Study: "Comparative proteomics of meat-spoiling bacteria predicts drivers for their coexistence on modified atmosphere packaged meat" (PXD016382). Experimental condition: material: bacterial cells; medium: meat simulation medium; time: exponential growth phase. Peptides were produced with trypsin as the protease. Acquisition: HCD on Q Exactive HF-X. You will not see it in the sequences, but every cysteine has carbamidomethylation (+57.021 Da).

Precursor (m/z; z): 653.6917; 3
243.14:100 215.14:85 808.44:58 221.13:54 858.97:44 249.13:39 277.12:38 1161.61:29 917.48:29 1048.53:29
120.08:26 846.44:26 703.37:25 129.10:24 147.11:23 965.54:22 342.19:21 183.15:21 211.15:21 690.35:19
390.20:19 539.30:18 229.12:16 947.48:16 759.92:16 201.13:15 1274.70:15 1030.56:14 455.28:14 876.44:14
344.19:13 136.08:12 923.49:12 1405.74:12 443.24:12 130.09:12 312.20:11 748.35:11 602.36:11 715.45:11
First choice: IETPIMILTAKDDELEK (high, 99%)
Mods: none
Molecular formula: C86H147N19O30S
Calculated mass: 1958.0282 Da
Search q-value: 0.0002
Neutral mass: 1958.053 Da
Matched peaks:
| m/z | ion |
|---|---|
| 243.14 | b2 |
| 215.14 | a2 |
| 808.44 | y14^2 |
| 858.97 | y15^2 |
| 1161.61 | y10 |
| 1048.53 | y9 |
| 703.37 | y12^2 |
| 129.10 | y1-H2O |
| 147.11 | y1 |
| 342.19 | int. PIM |
| 183.15 | int. PI-CO |
| 211.15 | int. PI |
| 539.30 | y14^3 |
| 947.48 | y8 |
| 759.92 | y13^2 |
| 1274.70 | y11 |
| 455.28 | int. PIMI |
| 876.44 | y7 |
| 344.19 | b3 |
| 923.49 | y16^2 |
| 1405.74 | y12 |
| 443.24 | int. TPIM |
| 130.09 | y1-NH3 |
| 312.20 | int. TPI |
| 748.35 | y6 |